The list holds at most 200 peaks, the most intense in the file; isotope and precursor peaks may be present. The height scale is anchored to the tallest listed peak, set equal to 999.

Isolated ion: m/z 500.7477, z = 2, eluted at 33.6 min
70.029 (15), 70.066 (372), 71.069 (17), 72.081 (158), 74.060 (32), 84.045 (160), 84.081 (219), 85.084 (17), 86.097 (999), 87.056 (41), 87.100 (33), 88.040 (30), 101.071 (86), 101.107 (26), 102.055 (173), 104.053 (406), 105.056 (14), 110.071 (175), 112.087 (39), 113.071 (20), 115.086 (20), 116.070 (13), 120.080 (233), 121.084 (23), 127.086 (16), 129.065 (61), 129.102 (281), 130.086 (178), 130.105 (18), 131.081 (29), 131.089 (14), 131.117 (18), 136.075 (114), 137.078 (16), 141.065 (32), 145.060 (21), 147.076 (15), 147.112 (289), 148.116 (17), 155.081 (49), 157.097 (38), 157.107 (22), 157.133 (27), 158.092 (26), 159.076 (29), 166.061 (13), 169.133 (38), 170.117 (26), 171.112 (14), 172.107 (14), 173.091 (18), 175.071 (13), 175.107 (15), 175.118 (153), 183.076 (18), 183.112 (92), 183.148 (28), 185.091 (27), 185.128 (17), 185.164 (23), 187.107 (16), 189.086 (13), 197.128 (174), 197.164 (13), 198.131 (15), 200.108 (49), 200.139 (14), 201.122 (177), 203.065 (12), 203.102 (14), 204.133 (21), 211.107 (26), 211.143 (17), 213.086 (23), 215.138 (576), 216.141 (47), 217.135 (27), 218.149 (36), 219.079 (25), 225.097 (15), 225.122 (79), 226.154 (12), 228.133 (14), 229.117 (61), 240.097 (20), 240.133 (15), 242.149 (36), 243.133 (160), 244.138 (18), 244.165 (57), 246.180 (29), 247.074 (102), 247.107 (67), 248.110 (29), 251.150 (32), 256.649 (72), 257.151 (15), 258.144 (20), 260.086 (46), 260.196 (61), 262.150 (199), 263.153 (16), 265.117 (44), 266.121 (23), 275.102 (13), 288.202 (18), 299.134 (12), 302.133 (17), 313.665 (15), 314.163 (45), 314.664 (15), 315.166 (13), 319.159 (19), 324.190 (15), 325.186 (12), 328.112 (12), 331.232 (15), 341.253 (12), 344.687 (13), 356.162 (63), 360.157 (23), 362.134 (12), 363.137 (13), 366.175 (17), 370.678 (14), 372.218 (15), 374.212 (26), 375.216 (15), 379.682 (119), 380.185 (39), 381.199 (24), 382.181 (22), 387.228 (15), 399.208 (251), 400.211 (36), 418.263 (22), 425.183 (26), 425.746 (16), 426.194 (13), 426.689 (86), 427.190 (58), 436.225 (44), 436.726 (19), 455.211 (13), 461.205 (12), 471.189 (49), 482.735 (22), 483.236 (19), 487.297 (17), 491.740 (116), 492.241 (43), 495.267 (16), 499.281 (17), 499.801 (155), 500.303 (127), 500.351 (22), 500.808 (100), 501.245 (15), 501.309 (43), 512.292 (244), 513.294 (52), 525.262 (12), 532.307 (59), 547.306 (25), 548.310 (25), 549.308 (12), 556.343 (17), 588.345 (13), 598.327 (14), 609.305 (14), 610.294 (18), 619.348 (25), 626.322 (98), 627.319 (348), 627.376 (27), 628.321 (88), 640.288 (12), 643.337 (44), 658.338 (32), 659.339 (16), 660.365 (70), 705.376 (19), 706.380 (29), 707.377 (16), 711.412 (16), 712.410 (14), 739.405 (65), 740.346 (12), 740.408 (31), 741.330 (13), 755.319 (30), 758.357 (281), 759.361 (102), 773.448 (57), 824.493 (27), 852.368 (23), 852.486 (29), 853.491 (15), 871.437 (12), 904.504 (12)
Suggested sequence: ELMDLHSR
Certainty: 99%
Other candidates: none in contention
Formula: C41H69N13O14S | Mass error: +0.1 ppm | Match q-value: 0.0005 | Protein: Envoplakin a (evpla, A0A671YGU6)
Fragment matches: 84.05 imm E-H2O, 86.10 imm L/I, 87.10 imm L/I isotope, 88.04 imm D, 102.06 a(1)+, 104.05 imm M, 105.06 imm M isotope, 110.07 imm H, 112.09 imm R-NH3, 157.11 y(1)-H2O+, 158.09 y(1)-NH3+, 175.12 y(1)+, 201.12 int(DL-CO), 215.14 a(2)+, 216.14 a(2)+ isotope, 219.08 int(MD-CO), 225.10 int(HS), 225.12 b(2)-H2O+, 229.12 int(DL), 243.13 b(2)+, 244.14 y(2)-H2O+, 247.07 int(MD), 251.15 int(LH), 256.65 y(4)++, 257.15 y(4)++ isotope, 262.15 y(2)+, 263.15 y(2)+ isotope, 314.16 y(5)++, 314.66 y(5)++ isotope, 315.17 y(5)++ 2nd isotope, 356.16 b(3)-H2O+, 360.16 int(LMD), 366.18 int(DLH), 370.68 y(6)-H2O++, 379.68 y(6)++, 380.19 y(6)++ isotope, 381.20 y(3)-H2O+, 382.18 y(3)-NH3+, 399.21 y(3)+, 400.21 y(3)+ isotope, 436.23 y(7)++, 436.73 y(7)++ isotope, 471.19 b(4)-H2O+, 491.74 precursor-H2O++, 492.24 precursor-H2O++ isotope, 495.27 y(4)-NH3+, 512.29 y(4)+, 513.29 y(4)+ isotope, 609.31 y(5)-H2O+, 610.29 y(5)-NH3+, 627.32 y(5)+, 628.32 y(5)+ isotope, 740.35 y(6)-H2O+, 741.33 y(6)-NH3+, 758.36 y(6)+, 759.36 y(6)+ isotope, 871.44 y(7)+

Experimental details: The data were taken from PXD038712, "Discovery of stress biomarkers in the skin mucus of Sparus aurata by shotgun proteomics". Species: Sparus aurata. The digestion used trypsin. Note that the instrument was Q Exactive.